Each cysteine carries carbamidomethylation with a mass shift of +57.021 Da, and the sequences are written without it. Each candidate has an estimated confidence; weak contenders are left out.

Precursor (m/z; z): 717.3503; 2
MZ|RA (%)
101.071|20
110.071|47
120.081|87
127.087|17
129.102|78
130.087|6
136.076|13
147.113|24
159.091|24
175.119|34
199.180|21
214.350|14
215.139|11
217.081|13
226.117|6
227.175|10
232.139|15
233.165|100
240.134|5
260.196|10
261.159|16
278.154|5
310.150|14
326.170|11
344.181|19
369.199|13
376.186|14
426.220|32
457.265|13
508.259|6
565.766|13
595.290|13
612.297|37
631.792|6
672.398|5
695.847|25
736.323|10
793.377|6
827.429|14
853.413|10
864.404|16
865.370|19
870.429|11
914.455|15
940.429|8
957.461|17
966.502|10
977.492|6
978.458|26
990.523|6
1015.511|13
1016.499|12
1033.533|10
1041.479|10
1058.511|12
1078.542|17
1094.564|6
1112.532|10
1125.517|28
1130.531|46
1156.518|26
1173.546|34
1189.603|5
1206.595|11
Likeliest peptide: FIDTSSK[+43.0058]WGHGR
Estimated confidence: strong, 85%
Not ruled out: nothing close
Mods: carbamylation on K7; Mass error: +0.9 ppm; Bond coverage: 9 of 11; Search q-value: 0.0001; Protein match: Ribosomal protein L3 (DPMN_024036, A0A9D4LP06); Organism: Dreissena polymorpha; Order not fixed by the main ion series: F1-I2, S6-K7
Peak labels:
175.119 y1
232.139 y2
369.199 y3
426.220 y4
612.297 y5
870.429 y7
957.461 y8
1058.511 y9
1173.546 y10
261.159 b2
376.186 b3
940.429 y8-NH3
1041.479 y9-NH3
1156.518 y10-NH3
233.165 a2
217.081 int DT
110.071 imm H
120.081 imm F
159.091 imm W

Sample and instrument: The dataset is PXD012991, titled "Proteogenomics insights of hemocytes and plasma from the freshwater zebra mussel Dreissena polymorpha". In terms of species, the sample is from Dreissena polymorpha. Enzyme used for proteolysis: trypsin. Analysis was carried out on Q Exactive.